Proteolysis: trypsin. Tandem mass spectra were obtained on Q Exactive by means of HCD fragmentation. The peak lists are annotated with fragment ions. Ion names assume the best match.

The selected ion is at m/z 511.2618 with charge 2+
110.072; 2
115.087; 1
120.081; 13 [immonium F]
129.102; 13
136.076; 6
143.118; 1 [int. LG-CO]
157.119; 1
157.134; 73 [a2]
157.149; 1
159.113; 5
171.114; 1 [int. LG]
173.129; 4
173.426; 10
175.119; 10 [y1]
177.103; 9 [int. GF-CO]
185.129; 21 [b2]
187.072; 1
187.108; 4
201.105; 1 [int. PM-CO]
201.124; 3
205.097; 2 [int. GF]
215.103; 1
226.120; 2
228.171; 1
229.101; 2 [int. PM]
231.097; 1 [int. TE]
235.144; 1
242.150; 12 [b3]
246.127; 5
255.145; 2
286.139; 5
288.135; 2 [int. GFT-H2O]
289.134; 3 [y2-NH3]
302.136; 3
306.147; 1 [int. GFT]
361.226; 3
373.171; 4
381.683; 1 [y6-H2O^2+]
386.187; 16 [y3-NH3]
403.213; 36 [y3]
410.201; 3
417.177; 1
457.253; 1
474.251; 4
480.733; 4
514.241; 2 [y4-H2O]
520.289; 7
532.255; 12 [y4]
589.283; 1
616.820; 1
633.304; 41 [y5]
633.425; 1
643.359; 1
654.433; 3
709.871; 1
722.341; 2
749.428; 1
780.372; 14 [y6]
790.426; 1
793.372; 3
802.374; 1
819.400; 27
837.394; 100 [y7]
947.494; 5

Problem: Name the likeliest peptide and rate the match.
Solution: ALGFTEPMR, 0.99

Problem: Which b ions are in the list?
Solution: b2 and b3.

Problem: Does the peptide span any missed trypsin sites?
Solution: No site was missed.